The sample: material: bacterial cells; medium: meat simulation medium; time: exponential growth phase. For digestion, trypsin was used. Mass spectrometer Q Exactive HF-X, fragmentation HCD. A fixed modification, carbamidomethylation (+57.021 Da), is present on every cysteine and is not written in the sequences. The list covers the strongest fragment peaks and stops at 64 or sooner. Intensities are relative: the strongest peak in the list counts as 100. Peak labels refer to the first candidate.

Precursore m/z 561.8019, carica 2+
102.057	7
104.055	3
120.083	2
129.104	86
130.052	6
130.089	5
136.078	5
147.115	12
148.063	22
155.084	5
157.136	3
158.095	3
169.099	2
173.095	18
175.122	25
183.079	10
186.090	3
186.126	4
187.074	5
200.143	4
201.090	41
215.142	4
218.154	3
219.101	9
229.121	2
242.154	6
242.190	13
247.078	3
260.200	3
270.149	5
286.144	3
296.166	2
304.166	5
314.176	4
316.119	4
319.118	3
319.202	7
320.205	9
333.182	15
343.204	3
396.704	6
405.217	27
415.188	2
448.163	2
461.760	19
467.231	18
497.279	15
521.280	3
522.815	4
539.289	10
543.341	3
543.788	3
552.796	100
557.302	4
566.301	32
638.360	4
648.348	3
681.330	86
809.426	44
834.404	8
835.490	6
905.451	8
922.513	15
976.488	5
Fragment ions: 175.122 is y1, 304.166 is y2, 467.231 is y3, 566.301 is y4, 681.330 is y5, 809.426 is y6, 405.217 is y6^2, 922.513 is y7, 461.760 is y7^2, 497.279 is y8^2, 201.090 is b2, 314.176 is b3, 557.302 is b5, 158.095 is y1-NH3, 396.704 is y6-NH3^2, 183.079 is b2-H2O, 296.166 is b3-H2O, 539.289 is b5-H2O, 270.149 is b5-H2O^2, 638.360 is b6-H2O, 102.057 is a1, 173.095 is a2, 552.796 is precursor-H2O^2, 242.190 is internal LK, 343.204 is internal KDV, 136.078 is Imm-Y
Putative peptide: EALKDVYER
Chance of being right: 99%
Runners-up: n/a
Formula: C49H79N13O17
Calculated mass: 1121.5717 Da
Precursor mass error: +15.6 ppm
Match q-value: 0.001
Neutral mass: 1121.589 Da
Peptide ends: one end was not made by the enzyme